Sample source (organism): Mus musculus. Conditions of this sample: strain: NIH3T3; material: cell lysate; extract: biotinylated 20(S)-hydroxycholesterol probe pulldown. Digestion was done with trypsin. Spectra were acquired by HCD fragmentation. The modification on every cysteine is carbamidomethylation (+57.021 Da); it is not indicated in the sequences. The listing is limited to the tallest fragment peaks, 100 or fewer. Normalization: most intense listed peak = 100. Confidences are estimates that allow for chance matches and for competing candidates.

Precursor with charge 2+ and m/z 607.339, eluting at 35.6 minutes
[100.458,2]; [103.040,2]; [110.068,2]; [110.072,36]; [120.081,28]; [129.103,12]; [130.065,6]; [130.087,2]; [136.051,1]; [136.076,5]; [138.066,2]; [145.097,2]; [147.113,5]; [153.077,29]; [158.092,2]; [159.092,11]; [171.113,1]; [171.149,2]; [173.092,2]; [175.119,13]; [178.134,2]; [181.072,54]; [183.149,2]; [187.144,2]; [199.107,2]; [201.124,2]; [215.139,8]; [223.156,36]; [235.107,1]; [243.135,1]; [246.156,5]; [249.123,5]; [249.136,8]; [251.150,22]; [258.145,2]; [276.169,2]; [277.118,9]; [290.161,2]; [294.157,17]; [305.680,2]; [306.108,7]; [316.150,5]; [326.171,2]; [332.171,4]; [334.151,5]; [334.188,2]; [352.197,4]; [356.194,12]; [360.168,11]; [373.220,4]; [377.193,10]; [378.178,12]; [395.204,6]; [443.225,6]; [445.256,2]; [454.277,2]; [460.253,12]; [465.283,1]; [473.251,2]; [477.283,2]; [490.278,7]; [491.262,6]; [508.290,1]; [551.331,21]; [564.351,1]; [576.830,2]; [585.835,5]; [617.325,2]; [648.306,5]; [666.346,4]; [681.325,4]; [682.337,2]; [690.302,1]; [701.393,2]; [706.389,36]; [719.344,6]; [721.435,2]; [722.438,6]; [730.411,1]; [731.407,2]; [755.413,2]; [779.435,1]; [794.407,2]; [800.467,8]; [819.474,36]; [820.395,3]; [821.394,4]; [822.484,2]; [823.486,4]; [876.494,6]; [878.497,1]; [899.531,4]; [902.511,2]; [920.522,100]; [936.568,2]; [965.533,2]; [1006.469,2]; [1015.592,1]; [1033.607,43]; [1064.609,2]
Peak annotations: 175.12 [y1 +R], 276.17 [y2 +T], 373.22 [y3 +P], 460.25 [y4 +S], 706.39 [y6 +VF], 819.47 [y7 +L], 920.52 [y8 +T], 1033.61 [y9 +I], 181.07 [b1 +[Carbamyl]-H], 294.16 [b2 +I], 395.20 [b3 +T], 508.29 [b4 +L], 158.09 [y1-NH3], 356.19 [y3-NH3], 443.23 [y4-NH3], 902.51 [y8-H2O], 1015.59 [y9-H2O], 377.19 [b3-H2O], 490.28 [b4-H2O], 153.08 [a1], 171.11 [internal-PT-CO], 187.14 [internal-IT-CO], 199.11 [internal-PT], 215.14 [internal-IT], 235.11 [internal-FS], 110.07 [imm(H)], 120.08 [imm(F)]
Candidate sequences:
- [Carbamyl]-HITLVFSPTR | strong, 90%
PTMs: carbamylation on the N-terminus
Formula: C55H88N16O15
Share of listed intensity explained: 59%
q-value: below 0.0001
Protein match: BOS complex subunit NOMO1 (Nomo1, Q6GQT9)
Residues: 1132-1141
Residues whose order the peaks leave open: V5-F6